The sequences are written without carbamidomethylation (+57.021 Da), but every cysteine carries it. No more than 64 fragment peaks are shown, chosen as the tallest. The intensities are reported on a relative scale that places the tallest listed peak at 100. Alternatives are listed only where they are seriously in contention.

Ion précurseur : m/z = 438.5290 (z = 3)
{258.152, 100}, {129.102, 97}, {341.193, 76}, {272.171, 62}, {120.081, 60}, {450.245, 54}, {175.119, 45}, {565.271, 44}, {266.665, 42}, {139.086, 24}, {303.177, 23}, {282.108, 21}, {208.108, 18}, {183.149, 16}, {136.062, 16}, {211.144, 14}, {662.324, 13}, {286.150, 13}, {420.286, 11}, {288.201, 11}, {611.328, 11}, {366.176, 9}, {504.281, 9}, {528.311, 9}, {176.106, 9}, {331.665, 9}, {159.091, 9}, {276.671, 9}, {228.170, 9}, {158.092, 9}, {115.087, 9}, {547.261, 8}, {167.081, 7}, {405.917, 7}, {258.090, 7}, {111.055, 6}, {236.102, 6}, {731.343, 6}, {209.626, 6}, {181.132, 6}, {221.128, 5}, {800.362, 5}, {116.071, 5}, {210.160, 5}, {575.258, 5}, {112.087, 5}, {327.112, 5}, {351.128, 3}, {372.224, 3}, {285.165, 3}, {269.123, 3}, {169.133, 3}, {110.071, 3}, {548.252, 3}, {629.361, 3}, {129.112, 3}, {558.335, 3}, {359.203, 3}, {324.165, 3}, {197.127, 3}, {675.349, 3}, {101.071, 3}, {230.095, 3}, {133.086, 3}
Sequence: KVPCS[+79.9663]PDFQR
Certainty: 0.99
Modified residues: phosphorylation on S5
Chemical formula: C53H85N16O19PS
Theoretical neutral mass: 1312.5635 Da
Precursor error: +1.3 ppm
Matched intensity: 33%
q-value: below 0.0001
Protein: Very large A-kinase anchor protein (CRYBG3, Q68DQ2)
Location: 391-400
Taxon: Homo sapiens
Order taken from the database: K1-V2, P3-S5
Peak annotations:
ion	m/z
immonium F	120.081
y3	450.245
y1	175.119
y4	565.271
y2	303.177
b2-NH3	211.144
y5	662.324
y2-NH3	286.150
y6-H3PO4^2	366.176
y5^2	331.665
b2	228.170
y1-NH3	158.092
y4-H2O	547.261
y6-H3PO4	731.343
b2-H2O	210.160
immonium R-NH3	112.087
y2-H2O	285.165
immonium R	129.112
immonium Q	101.071

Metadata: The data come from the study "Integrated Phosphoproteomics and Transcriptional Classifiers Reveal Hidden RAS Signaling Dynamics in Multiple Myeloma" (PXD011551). Species sampled: Homo sapiens. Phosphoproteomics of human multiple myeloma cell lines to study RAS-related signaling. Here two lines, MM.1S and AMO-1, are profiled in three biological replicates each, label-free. Sample conditions: health: multiple myeloma; strain: AMO-1; extract: phosphopeptide enrichment (Fe3+-IMAC). Protease used: trypsin. The mass spectrometer used was Q Exactive Plus, with HCD as the fragmentation method.